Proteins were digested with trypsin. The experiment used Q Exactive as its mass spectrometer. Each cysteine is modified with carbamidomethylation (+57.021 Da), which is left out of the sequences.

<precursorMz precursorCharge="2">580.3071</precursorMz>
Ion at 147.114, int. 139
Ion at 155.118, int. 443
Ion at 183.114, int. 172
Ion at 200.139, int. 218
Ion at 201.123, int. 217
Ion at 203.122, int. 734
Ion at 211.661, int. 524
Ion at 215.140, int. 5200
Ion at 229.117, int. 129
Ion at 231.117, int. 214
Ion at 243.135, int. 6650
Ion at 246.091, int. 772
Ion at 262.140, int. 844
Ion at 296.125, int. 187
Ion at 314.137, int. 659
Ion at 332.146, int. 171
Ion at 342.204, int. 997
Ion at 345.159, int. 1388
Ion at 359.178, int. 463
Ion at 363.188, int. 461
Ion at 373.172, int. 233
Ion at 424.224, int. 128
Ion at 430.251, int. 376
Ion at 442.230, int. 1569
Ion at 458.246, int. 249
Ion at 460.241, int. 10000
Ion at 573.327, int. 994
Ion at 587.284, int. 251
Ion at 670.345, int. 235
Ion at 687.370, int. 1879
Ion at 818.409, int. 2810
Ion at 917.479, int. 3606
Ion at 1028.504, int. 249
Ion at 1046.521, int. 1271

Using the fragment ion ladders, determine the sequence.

The uncharged mass of the precursor at m/z 580.3071 (2+) is 1158.600 Da.

The y ions, taken from the C-terminus, build up from water plus a proton (19.018):
y1 147.114: +128.096 = K
y2 262.140: +115.026 = D
y3 363.188: +101.048 = T
y4 460.241: +97.053 = P
y5 573.327: +113.086 = L/I
y6 687.370: +114.043 = N
y7 818.409: +131.039 = M
y8 917.479: +99.070 = V
y9 1046.521: +129.042 = E
The gap from the last y ion to the whole peptide (MH+) is 113.09, which corresponds to L/I

b-ion series, N-terminus onward, starting at 1.007 (a proton):
b2 243.135: +242.128 = a gap that could be E + L/I, or K + N
b3 342.204: +99.069 = V
b5 587.284: +245.080 = a gap that could be M + N

Peptide match IEVMNIPTDK; calc. mass 1158.595 Da. These steps cannot tell L from I.

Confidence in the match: 0.99
Matched peaks:
147.114,y1
262.140,y2
363.188,y3
460.241,y4
573.327,y5
687.370,y6
818.409,y7
917.479,y8
1046.521,y9
243.135,b2
342.204,b3
587.284,b5
442.230,y4-H2O
670.345,y6-NH3
1028.504,y9-H2O
215.140,a2
201.123,EV-CO internal
203.122,VM-CO internal
229.117,EV internal
231.117,VM internal
246.091,MN internal
296.125,PTD-H2O internal
314.137,PTD internal
345.159,VMN internal
359.178,MNI internal
458.246,VMNI internal